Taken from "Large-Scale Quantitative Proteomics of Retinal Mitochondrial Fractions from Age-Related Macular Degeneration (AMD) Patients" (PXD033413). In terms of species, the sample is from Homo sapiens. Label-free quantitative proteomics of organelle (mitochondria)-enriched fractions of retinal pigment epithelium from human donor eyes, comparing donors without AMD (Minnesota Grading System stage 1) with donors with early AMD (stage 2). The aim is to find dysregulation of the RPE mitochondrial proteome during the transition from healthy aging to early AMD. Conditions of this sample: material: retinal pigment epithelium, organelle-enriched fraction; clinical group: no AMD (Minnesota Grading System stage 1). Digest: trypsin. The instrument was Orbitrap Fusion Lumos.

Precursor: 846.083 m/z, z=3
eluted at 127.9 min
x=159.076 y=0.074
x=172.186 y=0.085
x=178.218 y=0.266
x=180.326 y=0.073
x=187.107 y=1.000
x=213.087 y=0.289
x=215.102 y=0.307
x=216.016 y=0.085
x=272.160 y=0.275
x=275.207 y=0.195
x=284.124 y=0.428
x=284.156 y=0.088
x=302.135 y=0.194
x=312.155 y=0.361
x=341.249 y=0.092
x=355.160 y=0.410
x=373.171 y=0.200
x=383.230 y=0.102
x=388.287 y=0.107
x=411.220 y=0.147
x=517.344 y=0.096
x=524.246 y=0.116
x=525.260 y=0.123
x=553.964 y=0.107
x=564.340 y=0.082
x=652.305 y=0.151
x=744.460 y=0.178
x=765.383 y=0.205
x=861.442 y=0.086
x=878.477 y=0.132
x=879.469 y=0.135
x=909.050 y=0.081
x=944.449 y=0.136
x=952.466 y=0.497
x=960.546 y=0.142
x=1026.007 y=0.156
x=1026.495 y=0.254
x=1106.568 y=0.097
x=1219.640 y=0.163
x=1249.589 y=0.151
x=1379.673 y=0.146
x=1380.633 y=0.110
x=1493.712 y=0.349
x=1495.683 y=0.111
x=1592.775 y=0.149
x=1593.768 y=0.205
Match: DVSALFPDVVNC(cam)MQTDNLELKK
ID confidence: confident, 99%
Not ruled out: nothing close
Modified residues: carbamidomethylation on C12 | Elemental formula: C109H178N28O37S2 | Calculated mass: 2535.2349 Da | Intensity explained: 65% | Backbone bonds with an ion: 13 of 21 | Neutral mass: 2535.227 Da
What each peak is: internal SA at 159.076; a_2 at 187.107; internal PD at 213.087; b_2 at 215.102; internal SAL at 272.160; y_2 at 275.207; b_3-H2O at 284.124; b_3 at 302.135; internal PDV at 312.155; b_4-H2O at 355.160; b_4 at 373.171; y_3 at 388.287; y_6 at 744.460; y_16^2+ at 952.466; y_8 at 960.546; y_17^2+ at 1026.007; y_10 at 1219.640; y_11 at 1379.673; y_12 at 1493.712; y_13 at 1592.775; y_13 13C at 1593.768